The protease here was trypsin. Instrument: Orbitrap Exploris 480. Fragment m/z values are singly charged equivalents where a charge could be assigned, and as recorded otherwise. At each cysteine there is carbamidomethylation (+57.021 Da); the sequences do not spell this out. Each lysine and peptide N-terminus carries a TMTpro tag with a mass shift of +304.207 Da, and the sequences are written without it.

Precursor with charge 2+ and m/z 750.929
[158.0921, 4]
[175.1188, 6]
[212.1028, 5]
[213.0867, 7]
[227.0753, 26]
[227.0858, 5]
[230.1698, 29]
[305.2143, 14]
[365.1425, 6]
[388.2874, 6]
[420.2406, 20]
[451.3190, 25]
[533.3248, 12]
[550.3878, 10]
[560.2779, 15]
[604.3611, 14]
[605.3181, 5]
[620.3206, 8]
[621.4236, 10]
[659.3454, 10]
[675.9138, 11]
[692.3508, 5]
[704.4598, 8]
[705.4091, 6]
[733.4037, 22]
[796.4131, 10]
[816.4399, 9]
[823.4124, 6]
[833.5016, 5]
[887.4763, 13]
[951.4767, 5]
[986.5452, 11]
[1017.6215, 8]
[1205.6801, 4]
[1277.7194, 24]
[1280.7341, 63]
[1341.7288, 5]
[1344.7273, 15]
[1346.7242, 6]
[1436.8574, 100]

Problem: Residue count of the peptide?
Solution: Residues: 8.

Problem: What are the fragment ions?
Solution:
y1: 451.3190
y2: 550.3878
y3: 621.4236
b1: 420.2406
b2: 533.3248
b3: 604.3611
b4: 733.4037
b6: 951.4767
y4-CH4SO: 704.4598
y5-CH4SO: 833.5016
y7-CH4SO: 1017.6215
b5-CH4SO: 816.4399
b6-CH4SO: 887.4763
b7-CH4SO: 986.5452
a4: 705.4091
intact tag: 305.2143

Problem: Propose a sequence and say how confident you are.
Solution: DLAEM[Oxidation]AVK
Estimated probability: 90%
Not ruled out: -